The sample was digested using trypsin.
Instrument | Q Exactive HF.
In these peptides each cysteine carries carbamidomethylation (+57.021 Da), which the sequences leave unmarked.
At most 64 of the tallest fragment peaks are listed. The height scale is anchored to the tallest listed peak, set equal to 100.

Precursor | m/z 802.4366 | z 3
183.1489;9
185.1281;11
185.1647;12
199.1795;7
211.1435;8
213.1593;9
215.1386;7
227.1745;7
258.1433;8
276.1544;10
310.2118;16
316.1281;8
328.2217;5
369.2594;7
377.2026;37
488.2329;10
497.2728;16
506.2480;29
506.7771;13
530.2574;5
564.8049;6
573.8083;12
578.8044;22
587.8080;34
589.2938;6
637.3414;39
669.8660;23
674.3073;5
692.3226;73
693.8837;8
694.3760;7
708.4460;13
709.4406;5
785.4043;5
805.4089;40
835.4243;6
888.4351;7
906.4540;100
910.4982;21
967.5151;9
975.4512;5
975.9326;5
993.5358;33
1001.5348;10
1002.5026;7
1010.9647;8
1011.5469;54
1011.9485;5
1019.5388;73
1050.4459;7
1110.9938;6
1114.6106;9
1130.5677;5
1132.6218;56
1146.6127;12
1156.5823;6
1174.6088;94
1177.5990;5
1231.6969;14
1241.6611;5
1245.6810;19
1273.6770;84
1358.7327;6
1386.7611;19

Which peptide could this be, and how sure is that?
1. VLRPIESDTYVILTLWETEK (confidence 99%)

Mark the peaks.
ion	m/z
y7	906.4540
b10	1174.6088
b11	1273.6770
y8	1019.5388
y5	692.3226
y9	1132.6218
b9	1011.5469
y6	805.4089
b11(2+)	637.3414
y3	377.2026
b10(2+)	587.8080
b9-18	993.5358
y4	506.2480
b10-18(2+)	578.8044
b8	910.4982
b12	1386.7611
a11	1245.6810
b9-18(2+)	497.2728
int. ILT-18	310.2118
y10	1231.6969
b6	708.4460
a2	185.1647
a10	1146.6127
y2	276.1544
y4-18	488.2329
y8-18	1001.5348
y9-18	1114.6106
int. PI-28	183.1489
b2	213.1593
int. PI	211.1435
b12(2+)	693.8837
y2-18	258.1433
int. WE	316.1281
int. IL-28	199.1795
int. LT	215.1386
int. IL	227.1745
b3	369.2594
int. ILT	328.2217
int. TLWE	530.2574
y5-18	674.3073

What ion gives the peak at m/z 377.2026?
Ion y3 is the peak at m/z 377.2026: the last 3 residues (TEK), charge 1+.

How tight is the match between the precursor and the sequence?
The error is -0.4 ppm, given a calculated m/z of 802.4369.

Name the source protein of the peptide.
ABM domain-containing protein (BATR1942_02675, A0ABM5LUL3), residues 104 to 123.